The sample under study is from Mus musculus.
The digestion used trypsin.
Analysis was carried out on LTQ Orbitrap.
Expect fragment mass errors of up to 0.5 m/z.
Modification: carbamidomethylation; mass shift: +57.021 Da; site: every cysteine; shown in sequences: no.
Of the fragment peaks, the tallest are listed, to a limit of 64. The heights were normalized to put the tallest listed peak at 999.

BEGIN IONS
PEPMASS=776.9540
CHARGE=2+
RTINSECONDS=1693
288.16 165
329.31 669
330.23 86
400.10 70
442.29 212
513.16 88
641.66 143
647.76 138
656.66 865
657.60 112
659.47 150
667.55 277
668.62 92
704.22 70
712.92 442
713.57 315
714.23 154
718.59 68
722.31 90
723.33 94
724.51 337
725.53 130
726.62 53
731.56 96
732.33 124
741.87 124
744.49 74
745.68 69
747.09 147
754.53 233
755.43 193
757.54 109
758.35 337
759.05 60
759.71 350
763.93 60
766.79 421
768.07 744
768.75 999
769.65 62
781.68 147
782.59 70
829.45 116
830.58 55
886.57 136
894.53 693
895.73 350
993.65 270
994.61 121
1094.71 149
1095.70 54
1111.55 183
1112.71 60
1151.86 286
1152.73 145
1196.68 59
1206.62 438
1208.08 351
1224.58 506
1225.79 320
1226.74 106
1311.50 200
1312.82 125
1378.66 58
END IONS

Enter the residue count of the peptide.
15 residues long.

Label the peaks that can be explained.
ion	m/z
y3 +PGR	329.31
y6 +PKL	667.55
y7 +G	724.51
y8 +G	781.68
y9 +L	894.53
y10 +V	993.65
y11 +T	1094.71
y12 +G	1151.86
y13 +C	1311.50
y13(2+)	656.66
y14(2+) +L	712.92
b6	659.47
b8 +LG	829.45
b9 +G	886.57
b11 +PK	1111.55
b12 +L	1224.58
b14 +PG	1378.66
b7-H2O	754.53
a7	744.49
a12	1196.68
y4 or b4-NH3	442.29
p-H2O(2+)	768.07
y6 isotope	668.62
y7 isotope	725.53
y8 isotope	782.59
b8 isotope	830.58
y9 isotope	895.73
y10 isotope	994.61
y11 isotope	1095.70
b11 isotope	1112.71
y12 isotope	1152.73

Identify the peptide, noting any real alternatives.
KLCGTVLGGPKLPGR
How sure: 0.99

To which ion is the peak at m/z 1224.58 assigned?
The ion at m/z 1224.58 is b12, corresponding to the first 12 residues (KLCGTVLGGPKL), charge 1+.